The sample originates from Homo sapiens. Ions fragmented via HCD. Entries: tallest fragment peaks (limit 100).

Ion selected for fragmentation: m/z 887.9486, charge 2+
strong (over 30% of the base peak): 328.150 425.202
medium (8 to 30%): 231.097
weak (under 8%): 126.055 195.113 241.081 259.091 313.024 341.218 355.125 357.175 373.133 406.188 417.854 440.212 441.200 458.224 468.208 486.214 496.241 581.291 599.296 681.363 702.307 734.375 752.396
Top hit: EENIIYSFLGLAPPPD
Chance of being right: 99%
PTMs: none
Monoisotopic mass: 1773.8825 Da
Intensity explained: 91%
Bonds covered: 8 of 15
Stretches of unproven order: Y6-L11, P15-D16
Annotation:
425.202 → y4
328.150 → y3
231.097 → y2
195.113 → int. PP
373.133 → b3
486.214 → b4
496.241 → y5
355.125 → b3-H2O
468.208 → b4-H2O
458.224 → a4
581.291 → b5-H2O
357.175 → int. ENI
599.296 → b5
341.218 → int. NII
259.091 → b2
241.081 → b2-H2O